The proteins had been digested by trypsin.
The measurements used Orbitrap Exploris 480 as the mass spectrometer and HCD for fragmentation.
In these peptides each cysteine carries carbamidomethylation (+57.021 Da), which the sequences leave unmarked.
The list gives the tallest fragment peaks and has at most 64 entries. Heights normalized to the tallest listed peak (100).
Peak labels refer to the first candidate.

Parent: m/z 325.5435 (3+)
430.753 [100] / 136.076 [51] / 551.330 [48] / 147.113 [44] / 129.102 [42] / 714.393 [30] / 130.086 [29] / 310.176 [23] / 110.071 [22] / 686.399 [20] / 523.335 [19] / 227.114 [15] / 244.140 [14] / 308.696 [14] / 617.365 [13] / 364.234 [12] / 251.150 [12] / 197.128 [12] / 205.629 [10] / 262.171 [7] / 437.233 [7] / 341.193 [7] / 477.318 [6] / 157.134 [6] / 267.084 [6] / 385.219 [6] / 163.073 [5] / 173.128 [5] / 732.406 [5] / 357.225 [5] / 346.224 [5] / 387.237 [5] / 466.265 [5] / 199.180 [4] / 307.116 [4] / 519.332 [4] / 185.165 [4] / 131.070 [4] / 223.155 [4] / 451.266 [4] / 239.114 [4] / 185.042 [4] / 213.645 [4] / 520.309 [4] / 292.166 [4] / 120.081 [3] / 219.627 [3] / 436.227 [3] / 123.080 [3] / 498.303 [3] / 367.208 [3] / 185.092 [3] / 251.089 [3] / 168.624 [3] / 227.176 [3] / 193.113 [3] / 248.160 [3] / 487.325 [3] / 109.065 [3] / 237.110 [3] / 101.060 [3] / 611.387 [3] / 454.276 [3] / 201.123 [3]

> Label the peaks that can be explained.
H immonium = 110.071; y1-H2O = 129.102; y1-NH3 = 130.086; y1 = 147.113; y3^2 = 193.113; a2 = 223.155; y2 = 248.160; b2 = 251.150; b3-H2O = 346.224; b3 = 364.234; y3-H2O = 367.208; y3 = 385.219; b4 = 477.318; y4 = 498.303; y5 = 611.387

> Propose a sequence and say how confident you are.
HLIILHTK
Confidence: very strong

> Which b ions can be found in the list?
b2, b3 and b4.

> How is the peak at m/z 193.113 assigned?
The m/z 193.113 peak is y3^2, meaning the last 3 residues (HTK), charge 2+.

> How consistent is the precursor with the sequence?
The calculated m/z equals 325.5430; accordingly, the error equals +1.4 ppm.